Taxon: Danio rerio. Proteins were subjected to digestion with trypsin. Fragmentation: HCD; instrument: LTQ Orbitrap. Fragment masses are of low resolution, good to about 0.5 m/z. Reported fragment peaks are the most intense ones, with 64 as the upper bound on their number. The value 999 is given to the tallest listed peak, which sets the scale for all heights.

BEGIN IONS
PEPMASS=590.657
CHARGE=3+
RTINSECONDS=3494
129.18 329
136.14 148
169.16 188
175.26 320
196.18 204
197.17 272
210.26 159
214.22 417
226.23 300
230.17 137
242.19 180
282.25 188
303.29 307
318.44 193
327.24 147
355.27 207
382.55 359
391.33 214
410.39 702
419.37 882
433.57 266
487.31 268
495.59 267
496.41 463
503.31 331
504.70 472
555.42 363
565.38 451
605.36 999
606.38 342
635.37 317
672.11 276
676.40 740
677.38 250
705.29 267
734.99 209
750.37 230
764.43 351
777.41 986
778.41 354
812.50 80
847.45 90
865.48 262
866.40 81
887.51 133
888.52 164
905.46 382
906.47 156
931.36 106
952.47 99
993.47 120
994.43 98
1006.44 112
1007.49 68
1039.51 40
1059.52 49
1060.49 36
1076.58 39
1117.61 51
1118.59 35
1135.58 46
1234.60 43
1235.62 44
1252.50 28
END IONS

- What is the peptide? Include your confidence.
  KPALPQETQTASVPFR
Estimated confidence: 99%

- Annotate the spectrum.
    605.36 y5
  777.41 y7
  419.37 y3
  676.40 y6
  410.39 b4
  905.46 y8
  778.41 y7 isotope
  764.43 b7
  606.38 y5 isotope
  175.26 y1
  635.37 b6
  303.29 y5^2
  226.23 b2
  433.57 b8^2
  865.48 b8
  677.38 y6 isotope
  318.44 b6^2
  888.52 y8-NH3
  210.26 y3^2
  906.47 y8 isotope
  887.51 y8-H2O
  993.47 b9
  1006.44 y9
  847.45 b8-H2O
  866.40 b8 isotope
  812.50 y15-H2O^2
  1007.49 y9 isotope
  1117.61 y10-H2O
  1135.58 y10
  1235.62 b12-NH3
  1234.60 b12-H2O
  1076.58 b10-H2O
  1252.50 b12

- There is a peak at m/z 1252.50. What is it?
  You are looking at b12 at m/z 1252.50, which corresponds to the first 12 residues (KPALPQETQTAS), charge 1+.

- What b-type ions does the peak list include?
  b2, b4, b6, b7, b8, b9 and b12.

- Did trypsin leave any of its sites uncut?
  The peptide contains none.

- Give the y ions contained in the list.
  y1, y3, y5, y6, y7, y8, y9 and y10.